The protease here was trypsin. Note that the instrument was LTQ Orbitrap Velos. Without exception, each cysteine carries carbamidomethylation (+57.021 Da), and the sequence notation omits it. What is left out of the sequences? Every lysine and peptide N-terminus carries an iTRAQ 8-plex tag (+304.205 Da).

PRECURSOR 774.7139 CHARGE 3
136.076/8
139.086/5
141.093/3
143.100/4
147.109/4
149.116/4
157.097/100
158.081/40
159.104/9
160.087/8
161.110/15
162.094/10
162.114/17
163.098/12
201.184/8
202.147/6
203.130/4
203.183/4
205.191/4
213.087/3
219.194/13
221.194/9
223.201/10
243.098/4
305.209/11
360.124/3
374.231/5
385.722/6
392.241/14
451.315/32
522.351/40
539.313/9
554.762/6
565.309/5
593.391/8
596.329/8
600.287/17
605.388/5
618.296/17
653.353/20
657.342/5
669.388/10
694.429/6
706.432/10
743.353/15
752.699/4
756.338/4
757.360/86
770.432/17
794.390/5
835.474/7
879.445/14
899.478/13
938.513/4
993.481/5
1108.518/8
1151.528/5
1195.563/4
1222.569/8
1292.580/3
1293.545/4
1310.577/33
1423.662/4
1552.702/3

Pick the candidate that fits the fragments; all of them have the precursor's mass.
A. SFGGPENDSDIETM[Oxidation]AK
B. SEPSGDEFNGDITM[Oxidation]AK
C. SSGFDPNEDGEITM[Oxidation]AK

A, i.e. SFGGPENDSDIETM[Oxidation]AK. A count of matched b and y ions gives 17 for A, 7 for B and 9 for C.

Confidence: 0.99
Peaks accounted for: y2 = 522.351 | b10 = 1310.577 | y1 = 451.315 | b4 = 653.353 | y4 = 770.432 | b6 = 879.445 | b1 = 392.241 | y5 = 899.478 | cleaved tag = 305.209 | y4-CH4SO = 706.432 | y3 = 669.388 | b2 = 539.313 | b8 = 1108.518 | b3 = 596.329 | y5-CH4SO = 835.474 | y4^2 = 385.722 | y3-CH4SO = 605.388 | b7 = 993.481 | b10-NH3 = 1293.545 | b9 = 1195.563 | b11 = 1423.662 | b10-H2O = 1292.580 | b12 = 1552.702